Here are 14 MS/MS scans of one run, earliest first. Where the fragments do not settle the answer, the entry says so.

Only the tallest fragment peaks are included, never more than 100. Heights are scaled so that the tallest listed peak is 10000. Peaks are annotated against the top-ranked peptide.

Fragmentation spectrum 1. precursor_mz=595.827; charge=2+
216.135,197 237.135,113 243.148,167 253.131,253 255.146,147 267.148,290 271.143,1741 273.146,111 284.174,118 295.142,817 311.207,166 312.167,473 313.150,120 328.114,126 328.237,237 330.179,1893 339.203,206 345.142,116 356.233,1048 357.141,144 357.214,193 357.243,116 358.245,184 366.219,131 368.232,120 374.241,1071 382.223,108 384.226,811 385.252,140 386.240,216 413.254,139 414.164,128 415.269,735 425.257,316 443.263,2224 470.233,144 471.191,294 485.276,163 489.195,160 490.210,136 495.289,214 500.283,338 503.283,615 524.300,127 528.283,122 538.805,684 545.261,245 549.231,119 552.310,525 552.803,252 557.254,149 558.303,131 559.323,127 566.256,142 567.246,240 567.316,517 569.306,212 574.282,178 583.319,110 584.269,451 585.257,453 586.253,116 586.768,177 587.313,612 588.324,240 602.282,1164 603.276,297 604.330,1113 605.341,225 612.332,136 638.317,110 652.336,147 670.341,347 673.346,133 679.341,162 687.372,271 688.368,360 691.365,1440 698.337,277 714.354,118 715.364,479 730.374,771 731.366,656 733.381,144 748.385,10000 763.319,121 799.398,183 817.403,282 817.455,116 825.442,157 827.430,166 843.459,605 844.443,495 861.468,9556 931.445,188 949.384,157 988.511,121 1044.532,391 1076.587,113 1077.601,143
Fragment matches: 374.241 is y3; 503.283 is y4; 604.330 is y5; 691.365 is y6; 748.385 is y7; 861.468 is y8; 552.310 is y9^2; 330.179 is b2; 443.263 is b3; 500.283 is b4; 587.313 is b5; 688.368 is b6; 817.403 is b7; 931.445 is b8; 1044.532 is b9; 356.233 is y3-H2O; 357.214 is y3-NH3; 485.276 is y4-H2O; 673.346 is y6-H2O; 730.374 is y7-H2O; 731.366 is y7-NH3; 843.459 is y8-H2O; 844.443 is y8-NH3; 312.167 is b2-H2O; 313.150 is b2-NH3; 425.257 is b3-H2O; 569.306 is b5-H2O; 670.341 is b6-H2O; 799.398 is b7-H2O; 415.269 is a3; 559.323 is a5; 345.142 is internal TEN; 413.254 is internal K[GG]IG
Top hit: SK[GG]IGSTENLK
Confidence: 0.85
Competing matches: anything else [0.15]
PTMs: a diglycine remnant of ubiquitin on K2
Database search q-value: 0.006
Source protein: Microtubule-associated protein tau (MAPT, P10636)
Organism: Homo sapiens

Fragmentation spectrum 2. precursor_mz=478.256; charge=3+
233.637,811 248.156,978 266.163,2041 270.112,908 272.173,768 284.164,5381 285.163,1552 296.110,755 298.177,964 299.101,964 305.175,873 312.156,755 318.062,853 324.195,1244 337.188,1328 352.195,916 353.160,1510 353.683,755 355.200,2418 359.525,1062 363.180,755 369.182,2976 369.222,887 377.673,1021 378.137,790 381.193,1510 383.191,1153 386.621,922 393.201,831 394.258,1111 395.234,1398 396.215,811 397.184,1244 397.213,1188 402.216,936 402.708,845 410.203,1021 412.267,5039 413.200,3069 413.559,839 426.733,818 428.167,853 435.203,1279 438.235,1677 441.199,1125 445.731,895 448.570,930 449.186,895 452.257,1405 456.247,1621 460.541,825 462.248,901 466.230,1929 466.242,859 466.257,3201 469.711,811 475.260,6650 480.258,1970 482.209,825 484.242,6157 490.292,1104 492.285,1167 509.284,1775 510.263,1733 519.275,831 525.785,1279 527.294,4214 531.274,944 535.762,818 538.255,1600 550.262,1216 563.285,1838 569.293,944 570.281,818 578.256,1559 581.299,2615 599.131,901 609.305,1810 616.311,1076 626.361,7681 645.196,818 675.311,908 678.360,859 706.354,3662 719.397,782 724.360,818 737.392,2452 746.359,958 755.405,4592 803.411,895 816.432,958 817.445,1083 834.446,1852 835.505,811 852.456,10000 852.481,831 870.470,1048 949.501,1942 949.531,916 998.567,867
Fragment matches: 412.267 is y3; 527.294 is y4; 626.361 is y5; 755.405 is y6; 852.456 is y7; 426.733 is y7^2; 949.501 is y8; 475.260 is y8^2; 525.785 is y9^2; 270.112 is b3; 383.191 is b4; 484.242 is b5; 581.299 is b6; 394.258 is y3-H2O; 395.234 is y3-NH3; 509.284 is y4-H2O; 510.263 is y4-NH3; 305.175 is y5-NH3^2; 737.392 is y6-H2O; 834.446 is y7-H2O; 466.257 is y8-H2O^2; 466.230 is b5-H2O; 563.285 is b6-H2O; 355.200 is a4; 456.247 is a5; 266.163 is internal HK; 298.177 is internal T[Dehydrated]LT; 312.156 is internal DT[Dehydrated]L; 441.199 is internal PEVD; 480.258 is internal VDHK; 538.255 is internal PPEVD; 578.256 is internal PEVDH; 675.311 is internal PPEVDH; 706.354 is internal PEVDHK
Top hit: ADT[Dehydrated]LTPPEVDHKK
Confidence: 0.50
Competing matches: AD[Dehydrated]TLTPPEVDHKK [0.30]; ADTLT[Dehydrated]PPEVDHKK [0.05]
The site of the modification is ambiguous.
Source protein: Septin-4 (SEPTIN4, O43236)
Organism: Homo sapiens

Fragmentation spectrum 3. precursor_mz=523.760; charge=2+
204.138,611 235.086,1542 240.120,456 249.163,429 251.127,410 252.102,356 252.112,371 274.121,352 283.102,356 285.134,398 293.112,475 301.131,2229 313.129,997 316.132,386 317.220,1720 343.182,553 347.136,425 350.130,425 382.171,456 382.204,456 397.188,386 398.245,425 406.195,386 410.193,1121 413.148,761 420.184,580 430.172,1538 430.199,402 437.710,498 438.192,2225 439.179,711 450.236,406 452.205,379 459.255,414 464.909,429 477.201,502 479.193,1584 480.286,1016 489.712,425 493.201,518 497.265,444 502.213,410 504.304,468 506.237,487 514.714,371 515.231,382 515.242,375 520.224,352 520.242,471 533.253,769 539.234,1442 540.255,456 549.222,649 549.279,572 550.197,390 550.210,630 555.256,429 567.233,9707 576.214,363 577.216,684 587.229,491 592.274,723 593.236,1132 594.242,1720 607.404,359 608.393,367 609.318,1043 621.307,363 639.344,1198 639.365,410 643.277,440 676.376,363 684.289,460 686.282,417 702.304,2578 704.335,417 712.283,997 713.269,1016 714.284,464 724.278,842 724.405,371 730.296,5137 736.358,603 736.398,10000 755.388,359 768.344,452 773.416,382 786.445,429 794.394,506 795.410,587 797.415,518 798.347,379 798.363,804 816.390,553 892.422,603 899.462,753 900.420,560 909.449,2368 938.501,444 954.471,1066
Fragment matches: 317.220 is y3; 480.286 is y4; 609.318 is y5; 795.410 is y6; 909.449 is y7; 252.112 is b2; 438.192 is b3; 567.233 is b4; 730.296 is b5; 892.422 is y7-NH3; 235.086 is b2-NH3; 420.184 is b3-H2O; 549.222 is b4-H2O; 550.210 is b4-NH3; 712.283 is b5-H2O; 713.269 is b5-NH3; 410.193 is a3; 702.304 is a5; 515.242 is p-NH3^2; 430.172 is internal NWE; 479.193 is internal WEY; 593.236 is internal NWEY
Top hit: HNWEYLGK
Confidence: 0.98
PTMs: none
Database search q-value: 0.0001
Source protein: V-type proton ATPase subunit H (ATP6V1H, Q9UI12)
Organism: Homo sapiens

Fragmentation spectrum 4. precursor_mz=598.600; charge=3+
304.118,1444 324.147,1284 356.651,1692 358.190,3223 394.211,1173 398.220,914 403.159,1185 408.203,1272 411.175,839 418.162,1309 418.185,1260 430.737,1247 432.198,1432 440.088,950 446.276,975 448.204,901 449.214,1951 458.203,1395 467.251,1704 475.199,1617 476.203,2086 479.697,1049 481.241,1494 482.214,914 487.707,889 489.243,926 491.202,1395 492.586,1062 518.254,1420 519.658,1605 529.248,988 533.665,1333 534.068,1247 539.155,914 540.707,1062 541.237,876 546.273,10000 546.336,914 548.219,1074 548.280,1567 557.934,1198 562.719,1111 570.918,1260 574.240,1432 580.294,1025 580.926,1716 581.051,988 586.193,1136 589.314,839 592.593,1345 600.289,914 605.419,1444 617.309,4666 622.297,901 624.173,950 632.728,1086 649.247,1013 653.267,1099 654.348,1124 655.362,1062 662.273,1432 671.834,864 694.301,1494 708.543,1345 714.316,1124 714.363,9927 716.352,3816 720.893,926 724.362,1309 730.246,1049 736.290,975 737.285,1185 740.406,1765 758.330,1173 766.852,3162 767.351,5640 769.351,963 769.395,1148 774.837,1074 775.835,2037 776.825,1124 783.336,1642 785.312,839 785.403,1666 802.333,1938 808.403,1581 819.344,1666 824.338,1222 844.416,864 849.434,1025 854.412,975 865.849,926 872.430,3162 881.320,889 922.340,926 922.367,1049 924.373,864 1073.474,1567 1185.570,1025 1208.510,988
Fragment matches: 449.214 is y3; 546.273 is y4; 617.309 is y5; 714.363 is y6; 785.403 is y7; 872.430 is y8; 766.852 is y13^2; 922.340 is b7; 540.707 is b9^2; 824.338 is b14^2; 432.198 is y3-NH3; 529.248 is y4-NH3; 600.289 is y5-NH3; 854.412 is y8-H2O; 758.330 is y13-NH3^2; 592.593 is p-H2O^3; 394.211 is internal PAPQ; 411.175 is internal SHW; 482.214 is internal HWSA; 574.240 is internal YSHW; 767.351 is y13^2 13C
Top hit: SC[Propionamide]SYSHWSAPAPQC[Propionamide]K
Confidence: 0.99
PTMs: propionamide on C2 and propionamide on C14
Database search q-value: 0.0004
Source protein: C4b-binding protein alpha chain (C4BPA, P04003)
Organism: Homo sapiens

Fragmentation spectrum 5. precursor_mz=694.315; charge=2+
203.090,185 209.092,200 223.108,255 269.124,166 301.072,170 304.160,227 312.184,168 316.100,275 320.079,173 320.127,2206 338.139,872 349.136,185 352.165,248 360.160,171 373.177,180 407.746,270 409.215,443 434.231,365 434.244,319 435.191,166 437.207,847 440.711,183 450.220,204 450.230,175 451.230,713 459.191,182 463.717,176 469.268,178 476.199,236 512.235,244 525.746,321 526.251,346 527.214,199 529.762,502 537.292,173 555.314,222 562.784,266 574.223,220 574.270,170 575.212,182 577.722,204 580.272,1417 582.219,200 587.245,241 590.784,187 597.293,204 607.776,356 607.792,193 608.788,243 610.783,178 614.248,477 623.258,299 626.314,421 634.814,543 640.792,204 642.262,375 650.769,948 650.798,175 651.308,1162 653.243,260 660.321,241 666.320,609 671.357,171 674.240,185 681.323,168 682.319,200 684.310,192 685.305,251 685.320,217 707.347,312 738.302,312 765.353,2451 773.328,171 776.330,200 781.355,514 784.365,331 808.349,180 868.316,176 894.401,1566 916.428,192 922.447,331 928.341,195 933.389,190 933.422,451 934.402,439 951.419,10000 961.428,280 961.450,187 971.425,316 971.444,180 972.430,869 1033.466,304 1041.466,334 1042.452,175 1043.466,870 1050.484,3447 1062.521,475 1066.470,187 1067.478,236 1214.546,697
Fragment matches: 304.160 is y2; 451.230 is y3; 580.272 is y4; 651.308 is y5; 765.353 is y6; 894.401 is y7; 951.419 is y8; 1050.484 is y9; 525.746 is y9^2; 650.798 is y11^2; 338.139 is b3; 437.207 is b4; 623.258 is b6; 808.349 is b8; 933.422 is y8-H2O; 934.402 is y8-NH3; 1033.466 is y9-NH3; 320.127 is b3-H2O; 685.305 is p-H2O^2; 526.251 is y9^2 13C
Top hit: SSYVGENAEFER
Confidence: 0.99
PTMs: none
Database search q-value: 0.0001
Source protein: Succinyl-CoA:3-ketoacid coenzyme A transferase 1, mitochondrial (OXCT1, P55809)
Organism: Homo sapiens

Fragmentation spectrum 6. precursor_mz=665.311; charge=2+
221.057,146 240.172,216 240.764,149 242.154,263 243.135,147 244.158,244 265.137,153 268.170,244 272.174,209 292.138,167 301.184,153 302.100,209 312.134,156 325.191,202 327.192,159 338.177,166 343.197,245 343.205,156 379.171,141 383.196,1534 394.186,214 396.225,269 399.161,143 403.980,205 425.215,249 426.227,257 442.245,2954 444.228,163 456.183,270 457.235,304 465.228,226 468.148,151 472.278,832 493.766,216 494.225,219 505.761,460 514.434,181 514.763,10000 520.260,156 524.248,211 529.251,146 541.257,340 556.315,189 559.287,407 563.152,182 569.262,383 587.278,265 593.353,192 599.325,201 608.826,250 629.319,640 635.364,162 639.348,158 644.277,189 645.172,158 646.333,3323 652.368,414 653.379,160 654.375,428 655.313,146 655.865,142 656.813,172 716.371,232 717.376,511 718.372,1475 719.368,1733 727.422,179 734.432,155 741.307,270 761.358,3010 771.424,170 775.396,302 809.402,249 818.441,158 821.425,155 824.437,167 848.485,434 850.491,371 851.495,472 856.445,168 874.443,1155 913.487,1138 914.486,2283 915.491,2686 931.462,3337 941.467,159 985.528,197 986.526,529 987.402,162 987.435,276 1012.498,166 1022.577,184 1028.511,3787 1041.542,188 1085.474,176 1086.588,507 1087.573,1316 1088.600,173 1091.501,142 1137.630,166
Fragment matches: 272.174 is y2; 442.245 is y4; 646.333 is y6; 761.358 is y7; 874.443 is y8; 931.462 is y9; 1028.511 is y10; 514.763 is y10^2; 302.100 is b3; 569.262 is b6; 741.307 is b8; 425.215 is y4-NH3; 856.445 is y8-H2O; 457.235 is y9-H2O^2; 505.761 is y10-H2O^2; 383.196 is internal PGLD
Top hit: DGEPGLDGFP[Oxidation]GPR
Confidence: 0.70
Competing matches: anything else [0.30]

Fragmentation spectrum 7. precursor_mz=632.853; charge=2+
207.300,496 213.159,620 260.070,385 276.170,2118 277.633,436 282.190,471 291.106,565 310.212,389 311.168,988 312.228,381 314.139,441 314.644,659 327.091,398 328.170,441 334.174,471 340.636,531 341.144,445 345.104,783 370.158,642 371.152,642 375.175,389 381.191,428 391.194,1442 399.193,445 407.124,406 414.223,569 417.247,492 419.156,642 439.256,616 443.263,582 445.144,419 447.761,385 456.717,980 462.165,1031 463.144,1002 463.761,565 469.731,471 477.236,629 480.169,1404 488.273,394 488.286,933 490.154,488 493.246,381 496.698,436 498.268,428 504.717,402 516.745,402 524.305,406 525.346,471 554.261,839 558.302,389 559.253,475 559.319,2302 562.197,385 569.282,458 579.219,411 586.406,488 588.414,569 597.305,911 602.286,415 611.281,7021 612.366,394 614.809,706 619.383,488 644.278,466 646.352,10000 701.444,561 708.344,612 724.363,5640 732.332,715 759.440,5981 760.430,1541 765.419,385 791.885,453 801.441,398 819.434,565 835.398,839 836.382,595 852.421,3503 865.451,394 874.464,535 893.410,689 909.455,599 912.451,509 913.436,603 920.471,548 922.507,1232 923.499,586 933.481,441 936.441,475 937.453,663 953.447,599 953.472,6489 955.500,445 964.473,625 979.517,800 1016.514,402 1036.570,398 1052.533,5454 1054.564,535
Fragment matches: 276.170 is y2; 391.194 is y3; 554.261 is y4; 611.281 is y5; 724.363 is y6; 852.421 is y7; 953.472 is y8; 477.236 is y8^2; 1052.533 is y9; 213.159 is b2; 312.228 is b3; 835.398 is y7-NH3; 936.441 is y8-NH3; 524.305 is b5-NH3; 334.174 is internal LGY
Top hit: LVVTQLGYDTR
Confidence: 0.99
PTMs: none
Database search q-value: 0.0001
Source protein: ATP-dependent 6-phosphofructokinase, platelet type (PFKP, Q01813)
Organism: Homo sapiens

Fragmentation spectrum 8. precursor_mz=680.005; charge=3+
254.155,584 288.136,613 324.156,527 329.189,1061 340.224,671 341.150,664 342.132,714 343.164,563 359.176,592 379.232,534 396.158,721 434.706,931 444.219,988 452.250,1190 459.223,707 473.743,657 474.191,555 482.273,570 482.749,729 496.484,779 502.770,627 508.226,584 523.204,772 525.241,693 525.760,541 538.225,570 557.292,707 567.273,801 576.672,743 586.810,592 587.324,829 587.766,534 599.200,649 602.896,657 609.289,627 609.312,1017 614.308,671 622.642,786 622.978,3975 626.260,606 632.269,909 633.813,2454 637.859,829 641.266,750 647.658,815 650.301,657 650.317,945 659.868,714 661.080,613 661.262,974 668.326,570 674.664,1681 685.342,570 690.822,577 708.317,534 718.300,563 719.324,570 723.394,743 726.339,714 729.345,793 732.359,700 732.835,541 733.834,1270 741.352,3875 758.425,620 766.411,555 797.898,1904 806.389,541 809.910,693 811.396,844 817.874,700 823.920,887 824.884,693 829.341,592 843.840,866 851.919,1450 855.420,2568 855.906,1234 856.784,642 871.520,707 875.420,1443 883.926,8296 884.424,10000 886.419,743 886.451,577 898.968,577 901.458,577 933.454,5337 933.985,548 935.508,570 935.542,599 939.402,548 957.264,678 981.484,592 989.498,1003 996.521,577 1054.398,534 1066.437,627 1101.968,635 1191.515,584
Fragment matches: 452.250 is y4; 567.273 is y5; 811.396 is y7; 981.484 is y9; 633.813 is y11^2; 741.352 is y13^2; 797.898 is y14^2; 855.420 is y15^2; 883.926 is y16^2; 933.454 is y17^2; 622.642 is y17^3; 557.292 is b6; 614.308 is b12^2; 732.359 is y13-H2O^2; 732.835 is y13-NH3^2; 875.420 is y16-NH3^2; 254.155 is b3-H2O; 884.424 is y16^2 13C
Top hit: ATVGDINTERP[Oxidation]GMLDFTGK
Confidence: 0.90
Competing matches: ATVGDINTERPGM[Oxidation]LDFTGK [0.10]
The site of the modification is ambiguous.
PTMs: oxidation on P11
Source protein: Acyl-CoA-binding protein (DBI, P07108)
Organism: Homo sapiens

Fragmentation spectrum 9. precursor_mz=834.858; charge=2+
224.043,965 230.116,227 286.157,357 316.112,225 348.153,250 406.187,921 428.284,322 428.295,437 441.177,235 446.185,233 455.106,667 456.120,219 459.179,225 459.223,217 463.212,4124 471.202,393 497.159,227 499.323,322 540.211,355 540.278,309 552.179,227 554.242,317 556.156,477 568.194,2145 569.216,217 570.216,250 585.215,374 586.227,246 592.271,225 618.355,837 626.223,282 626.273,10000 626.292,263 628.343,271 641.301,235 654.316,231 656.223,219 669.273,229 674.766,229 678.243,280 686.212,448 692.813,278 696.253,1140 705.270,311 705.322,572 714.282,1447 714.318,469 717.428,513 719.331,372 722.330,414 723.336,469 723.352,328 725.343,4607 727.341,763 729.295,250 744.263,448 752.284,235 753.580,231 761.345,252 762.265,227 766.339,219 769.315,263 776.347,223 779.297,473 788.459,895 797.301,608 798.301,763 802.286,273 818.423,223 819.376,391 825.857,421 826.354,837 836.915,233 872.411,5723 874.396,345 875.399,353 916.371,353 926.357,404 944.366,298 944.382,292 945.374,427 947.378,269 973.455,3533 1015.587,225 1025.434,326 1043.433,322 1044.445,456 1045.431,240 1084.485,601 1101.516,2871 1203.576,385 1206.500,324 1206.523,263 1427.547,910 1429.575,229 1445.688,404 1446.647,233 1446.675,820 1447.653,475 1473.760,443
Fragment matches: nothing assigned
Top hit: unidentified

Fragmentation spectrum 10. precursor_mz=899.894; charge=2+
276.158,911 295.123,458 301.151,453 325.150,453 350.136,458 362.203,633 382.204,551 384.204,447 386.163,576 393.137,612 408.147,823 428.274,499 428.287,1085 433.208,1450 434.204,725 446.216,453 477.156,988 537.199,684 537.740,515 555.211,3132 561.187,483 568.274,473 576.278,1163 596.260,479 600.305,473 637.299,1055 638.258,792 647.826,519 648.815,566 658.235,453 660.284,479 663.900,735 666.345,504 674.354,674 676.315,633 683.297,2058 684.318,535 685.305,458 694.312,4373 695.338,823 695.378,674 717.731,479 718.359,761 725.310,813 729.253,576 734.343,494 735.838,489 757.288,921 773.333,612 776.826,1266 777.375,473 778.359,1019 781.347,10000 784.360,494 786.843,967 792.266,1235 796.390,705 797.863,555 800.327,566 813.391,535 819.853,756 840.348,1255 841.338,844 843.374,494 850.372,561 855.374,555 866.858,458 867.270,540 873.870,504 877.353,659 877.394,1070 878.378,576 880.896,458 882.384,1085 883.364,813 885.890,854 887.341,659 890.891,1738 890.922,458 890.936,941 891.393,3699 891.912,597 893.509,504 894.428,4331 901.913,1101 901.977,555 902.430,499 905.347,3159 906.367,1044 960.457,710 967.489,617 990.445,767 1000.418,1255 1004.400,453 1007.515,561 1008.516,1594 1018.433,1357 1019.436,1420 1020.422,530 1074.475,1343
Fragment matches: 276.158 is y2; 555.211 is y4; 683.297 is y5; 796.390 is y6; 1074.475 is y8; 537.740 is y8^2; 776.826 is y12^2; 850.372 is y13^2; 433.208 is b4; 596.260 is b5; 725.310 is b6; 840.348 is b7; 537.199 is y4-H2O; 568.274 is a5; 890.891 is p-H2O^2; 891.393 is p-NH3^2; 350.136 is internal ADY
Top hit: VFADYEDYIKC[Trioxidation]QEK
Confidence: 0.85
Competing matches: anything else [0.15]
PTMs: trioxidation on C11
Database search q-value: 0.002
Source protein: Glycogen phosphorylase, muscle form (PYGM, P11217)
Organism: Homo sapiens

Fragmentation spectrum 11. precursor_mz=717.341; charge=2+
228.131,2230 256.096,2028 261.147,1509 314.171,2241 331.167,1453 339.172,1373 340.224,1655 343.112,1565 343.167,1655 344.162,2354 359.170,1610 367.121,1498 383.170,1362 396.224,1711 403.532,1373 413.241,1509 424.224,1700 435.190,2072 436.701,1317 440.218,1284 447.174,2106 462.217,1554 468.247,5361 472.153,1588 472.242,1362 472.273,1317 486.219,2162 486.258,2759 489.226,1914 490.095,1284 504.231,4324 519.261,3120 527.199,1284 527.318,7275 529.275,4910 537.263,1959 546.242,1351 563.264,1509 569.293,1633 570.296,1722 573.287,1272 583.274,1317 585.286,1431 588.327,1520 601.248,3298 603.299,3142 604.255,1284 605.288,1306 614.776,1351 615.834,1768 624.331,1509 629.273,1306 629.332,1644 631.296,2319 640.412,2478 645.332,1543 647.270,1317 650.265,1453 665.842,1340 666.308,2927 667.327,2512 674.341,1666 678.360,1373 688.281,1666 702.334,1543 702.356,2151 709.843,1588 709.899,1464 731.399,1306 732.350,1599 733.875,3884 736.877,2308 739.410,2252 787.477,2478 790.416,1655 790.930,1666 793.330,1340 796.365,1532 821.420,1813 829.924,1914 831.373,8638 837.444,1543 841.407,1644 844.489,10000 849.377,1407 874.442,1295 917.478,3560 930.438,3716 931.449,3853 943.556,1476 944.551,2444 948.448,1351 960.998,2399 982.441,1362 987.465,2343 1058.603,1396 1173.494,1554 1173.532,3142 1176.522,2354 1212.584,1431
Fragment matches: 261.147 is y2; 504.231 is y5; 603.299 is y6; 732.350 is y7; 486.258 is b5; 573.287 is b6; 702.334 is b7; 831.373 is b8; 930.438 is b9; 987.465 is b10; 1173.532 is b12; 486.219 is y5-H2O; 585.286 is y6-H2O; 468.247 is b5-H2O; 674.341 is a7; 447.174 is internal TSEE; 931.449 is b9 13C
Top hit: EAALTSEEVGADLE
Confidence: 0.99
PTMs: none
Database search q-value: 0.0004
Source protein: Spectrin alpha chain, non-erythrocytic 1 (SPTAN1, Q13813)
Organism: Homo sapiens

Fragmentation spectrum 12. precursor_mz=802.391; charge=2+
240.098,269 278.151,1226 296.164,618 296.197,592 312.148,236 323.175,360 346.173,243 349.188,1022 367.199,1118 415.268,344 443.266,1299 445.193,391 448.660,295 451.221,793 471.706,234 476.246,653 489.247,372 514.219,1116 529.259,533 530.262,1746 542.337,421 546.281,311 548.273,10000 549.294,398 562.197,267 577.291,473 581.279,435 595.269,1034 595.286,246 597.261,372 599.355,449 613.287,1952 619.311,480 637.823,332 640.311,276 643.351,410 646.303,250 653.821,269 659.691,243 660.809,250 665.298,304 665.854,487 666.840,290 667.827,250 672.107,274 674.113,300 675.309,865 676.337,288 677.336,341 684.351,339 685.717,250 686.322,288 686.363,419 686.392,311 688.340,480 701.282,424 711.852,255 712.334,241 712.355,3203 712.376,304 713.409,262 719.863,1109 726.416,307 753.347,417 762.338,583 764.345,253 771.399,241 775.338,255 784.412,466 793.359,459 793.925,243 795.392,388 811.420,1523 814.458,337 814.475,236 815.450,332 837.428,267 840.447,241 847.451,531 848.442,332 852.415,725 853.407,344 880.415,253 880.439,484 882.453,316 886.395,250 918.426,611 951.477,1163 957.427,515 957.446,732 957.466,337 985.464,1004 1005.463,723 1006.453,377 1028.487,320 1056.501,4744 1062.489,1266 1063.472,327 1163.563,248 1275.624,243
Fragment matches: 451.221 is y4; 548.273 is y5; 619.311 is y6; 793.359 is y7; 613.287 is b6; 712.355 is b7; 811.420 is b8; 985.464 is b9; 1056.501 is b10; 530.262 is y5-H2O; 595.269 is b6-H2O; 278.151 is internal PPT-H2O; 296.164 is internal PPT; 367.199 is internal APPT; 445.193 is internal DTEV; 514.219 is internal PADTE
Top hit: VPADTEVVC[Propionamide]APPTAY
Confidence: 0.90
PTMs: propionamide on C9
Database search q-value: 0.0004
Source protein: Triosephosphate isomerase (TPI1, P60174)
Organism: Homo sapiens

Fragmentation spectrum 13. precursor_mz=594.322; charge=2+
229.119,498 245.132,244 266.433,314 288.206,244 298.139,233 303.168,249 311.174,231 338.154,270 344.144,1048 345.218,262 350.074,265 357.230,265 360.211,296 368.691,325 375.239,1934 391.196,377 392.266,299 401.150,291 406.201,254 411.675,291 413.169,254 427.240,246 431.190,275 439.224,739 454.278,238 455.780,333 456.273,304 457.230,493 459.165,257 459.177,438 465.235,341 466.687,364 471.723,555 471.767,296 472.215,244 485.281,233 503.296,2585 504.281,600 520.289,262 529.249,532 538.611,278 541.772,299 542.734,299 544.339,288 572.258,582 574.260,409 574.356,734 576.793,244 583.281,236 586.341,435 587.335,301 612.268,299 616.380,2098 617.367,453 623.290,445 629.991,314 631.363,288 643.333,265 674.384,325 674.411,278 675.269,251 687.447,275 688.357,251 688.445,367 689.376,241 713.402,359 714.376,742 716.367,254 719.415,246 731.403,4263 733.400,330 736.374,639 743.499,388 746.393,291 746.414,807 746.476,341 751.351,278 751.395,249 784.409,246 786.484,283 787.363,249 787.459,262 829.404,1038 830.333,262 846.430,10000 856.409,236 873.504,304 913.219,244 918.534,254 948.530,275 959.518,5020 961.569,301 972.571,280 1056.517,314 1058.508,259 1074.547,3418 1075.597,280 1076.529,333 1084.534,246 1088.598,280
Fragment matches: 288.206 is y2; 375.239 is y3; 503.296 is y4; 616.380 is y5; 731.403 is y6; 846.430 is y7; 959.518 is y8; 1074.547 is y9; 229.119 is b2; 457.230 is b4; 572.258 is b5; 485.281 is y4-H2O; 713.402 is y6-H2O; 714.376 is y6-NH3; 829.404 is y7-NH3; 439.224 is b4-H2O; 344.144 is internal DID; 459.177 is internal DIDD
Top hit: LDIDDLQSIR
Confidence: 0.99
PTMs: none
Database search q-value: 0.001

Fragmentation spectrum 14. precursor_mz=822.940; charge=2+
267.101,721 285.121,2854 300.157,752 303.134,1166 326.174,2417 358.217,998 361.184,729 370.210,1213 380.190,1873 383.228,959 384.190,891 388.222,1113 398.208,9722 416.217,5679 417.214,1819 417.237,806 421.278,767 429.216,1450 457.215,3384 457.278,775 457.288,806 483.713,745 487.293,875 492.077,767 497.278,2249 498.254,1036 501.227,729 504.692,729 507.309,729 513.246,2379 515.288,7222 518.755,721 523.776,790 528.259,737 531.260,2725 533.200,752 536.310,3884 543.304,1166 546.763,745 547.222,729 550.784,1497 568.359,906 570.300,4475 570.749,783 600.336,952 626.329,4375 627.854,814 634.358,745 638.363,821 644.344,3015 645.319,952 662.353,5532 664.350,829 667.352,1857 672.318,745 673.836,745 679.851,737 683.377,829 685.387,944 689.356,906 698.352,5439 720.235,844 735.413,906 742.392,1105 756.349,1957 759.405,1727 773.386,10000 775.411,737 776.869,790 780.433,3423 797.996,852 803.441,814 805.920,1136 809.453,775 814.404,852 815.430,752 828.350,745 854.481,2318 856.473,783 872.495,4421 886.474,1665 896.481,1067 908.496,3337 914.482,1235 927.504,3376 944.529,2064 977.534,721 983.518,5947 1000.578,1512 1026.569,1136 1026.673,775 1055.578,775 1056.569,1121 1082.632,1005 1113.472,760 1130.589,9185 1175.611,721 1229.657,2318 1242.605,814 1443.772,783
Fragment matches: 773.386 is y7; 886.474 is y8; 983.518 is y9; 1130.589 is y10; 1229.657 is y11; 1443.772 is y13; 303.134 is b3; 416.217 is b4; 515.288 is b5; 662.353 is b6; 759.405 is b7; 872.495 is b8; 1082.632 is b10; 300.157 is y3-NH3; 756.349 is y7-NH3; 285.121 is b3-H2O; 398.208 is b4-H2O; 497.278 is b5-H2O; 498.254 is b5-NH3; 644.344 is b6-H2O; 645.319 is b6-NH3; 854.481 is b8-H2O; 388.222 is a4; 487.293 is a5; 634.358 is a6; 326.174 is internal PID; 457.215 is internal PIDM; 536.310 is internal PLPID; 570.300 is internal PIDML; 667.352 is internal PLPIDM; 698.352 is internal PIDMLQ
Top hit: NSTIVFPLPIDMLQG
Confidence: 0.99
PTMs: none
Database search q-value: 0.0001
Source protein: Stomatin (STOM, P27105)
Organism: Homo sapiens

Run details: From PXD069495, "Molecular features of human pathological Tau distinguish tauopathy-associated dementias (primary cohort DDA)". Material from Homo sapiens was analysed. Pathological Tau was isolated from post-mortem brains of people with different tauopathies (Alzheimer disease, familial AD, chronic traumatic encephalopathy, corticobasal degeneration, Pick's disease, progressive supranuclear palsy, dementia with Lewy bodies) and healthy controls to map disease-specific post-translational modifications. This subset holds data-dependent acquisition runs of sarkosyl-insoluble Tau fractions from Alzheimer disease and chronic traumatic encephalopathy cases. Conditions of this sample: material: cerebral cortex; clinical group: Alzheimer disease; extract: sarkosyl-insoluble fraction. Cleavage enzyme: trypsin. Which instrument? timsTOF Pro.